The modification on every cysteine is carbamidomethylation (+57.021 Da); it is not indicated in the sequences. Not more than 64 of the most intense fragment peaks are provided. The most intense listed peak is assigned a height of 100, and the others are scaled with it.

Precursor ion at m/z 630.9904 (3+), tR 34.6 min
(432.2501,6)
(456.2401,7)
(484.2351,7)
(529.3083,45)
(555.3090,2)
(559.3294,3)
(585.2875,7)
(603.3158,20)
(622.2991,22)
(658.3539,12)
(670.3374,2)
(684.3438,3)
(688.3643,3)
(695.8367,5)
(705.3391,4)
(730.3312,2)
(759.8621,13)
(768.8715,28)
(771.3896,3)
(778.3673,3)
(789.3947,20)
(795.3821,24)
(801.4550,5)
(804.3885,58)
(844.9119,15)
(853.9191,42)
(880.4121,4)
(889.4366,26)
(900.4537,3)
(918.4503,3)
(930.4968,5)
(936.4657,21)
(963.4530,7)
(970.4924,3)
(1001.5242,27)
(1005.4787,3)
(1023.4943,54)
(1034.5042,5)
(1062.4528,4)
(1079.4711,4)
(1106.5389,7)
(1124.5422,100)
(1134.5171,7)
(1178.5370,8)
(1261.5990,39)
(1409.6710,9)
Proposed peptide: LAVAGAFHTSFMEPAVSR, secure
PTMs: none | Chemical formula: C85H131N23O24S | Monoisotopic mass: 1889.9458 Da | Precursor error: +1.9 ppm | Matched intensity: 78% | Cleavages seen: 12 of 17 | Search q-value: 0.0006 | Observed mass: 1889.949 Da
Peak annotations: y4 = 432.2501, y5 = 529.3083, y6 = 658.3539, y7 = 789.3947, y8 = 936.4657, y9 = 1023.4943, y10 = 1124.5422, y11 = 1261.5990, y14++ = 768.8715, y15++ = 804.3885, y16++ = 853.9191, y17++ = 889.4366, y7-H2O = 771.3896, y8-H2O = 918.4503, y9-H2O = 1005.4787, y10-H2O = 1106.5389, y11-H2O++ = 622.2991, y12-H2O++ = 695.8367, y14-H2O++ = 759.8621, y15-H2O++ = 795.3821, y16-H2O++ = 844.9119

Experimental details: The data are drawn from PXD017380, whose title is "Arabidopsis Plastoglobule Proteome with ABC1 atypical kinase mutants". Sample from Arabidopsis thaliana. Sample details: strain: Col-0; time: 2.5 weeks growth; medium: soil, 16 hour photoperiod. Proteins were digested with trypsin. Analysis was carried out on Q Exactive.